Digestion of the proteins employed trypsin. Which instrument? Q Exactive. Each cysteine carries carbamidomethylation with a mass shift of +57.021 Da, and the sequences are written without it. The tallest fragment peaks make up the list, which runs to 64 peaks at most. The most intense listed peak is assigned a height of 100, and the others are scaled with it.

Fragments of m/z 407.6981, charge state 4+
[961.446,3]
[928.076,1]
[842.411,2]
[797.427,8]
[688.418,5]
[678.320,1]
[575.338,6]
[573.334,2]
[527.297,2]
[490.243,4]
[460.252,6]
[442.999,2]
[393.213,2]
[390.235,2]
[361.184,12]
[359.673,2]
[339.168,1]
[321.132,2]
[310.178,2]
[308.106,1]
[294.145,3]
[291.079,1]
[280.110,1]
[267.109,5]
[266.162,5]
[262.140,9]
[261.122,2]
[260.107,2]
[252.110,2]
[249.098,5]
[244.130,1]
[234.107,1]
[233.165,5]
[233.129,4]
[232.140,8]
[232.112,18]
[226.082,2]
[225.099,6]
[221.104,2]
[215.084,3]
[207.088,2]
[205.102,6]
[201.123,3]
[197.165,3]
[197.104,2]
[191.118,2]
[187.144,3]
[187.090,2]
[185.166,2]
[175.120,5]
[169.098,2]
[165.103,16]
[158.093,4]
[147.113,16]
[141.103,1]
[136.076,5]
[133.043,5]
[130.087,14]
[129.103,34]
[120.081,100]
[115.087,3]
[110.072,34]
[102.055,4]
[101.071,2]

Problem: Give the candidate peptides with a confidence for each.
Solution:
1. LFCVEHNNSHKDK	very strong

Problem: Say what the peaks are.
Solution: 147.113 y_1, 262.140 y_2, 390.235 y_3, 527.297 y_4, 842.411 y_7, 490.243 y_8++, 129.103 y_1-H2O, 130.087 y_1-NH3, 244.130 y_2-H2O, 233.165 a_2, 197.104 int(SH-CO), 207.088 int(SH-H2O), 225.099 int(SH), 232.112 int(CV-CO), 249.098 int(EH-H2O), 252.110 int(HN), 260.107 int(CV), 266.162 int(HK), 267.109 int(EH), 280.110 int(FC-CO), 308.106 int(FC), 102.055 imm E, 110.072 imm H, 120.081 imm F, 133.043 imm C(cam)

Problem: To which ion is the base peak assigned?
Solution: The peak at m/z 120.081 belongs to imm F, i.e. the immonium ion of phenylalanine.

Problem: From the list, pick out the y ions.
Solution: y1, y2, y3, y4, y7 and y8.

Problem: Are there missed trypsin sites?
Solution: Yes: after K11 (1 in all).

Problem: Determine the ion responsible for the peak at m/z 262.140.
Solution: At m/z 262.140: y_2, corresponding to the last 2 residues (DK), charge 1+.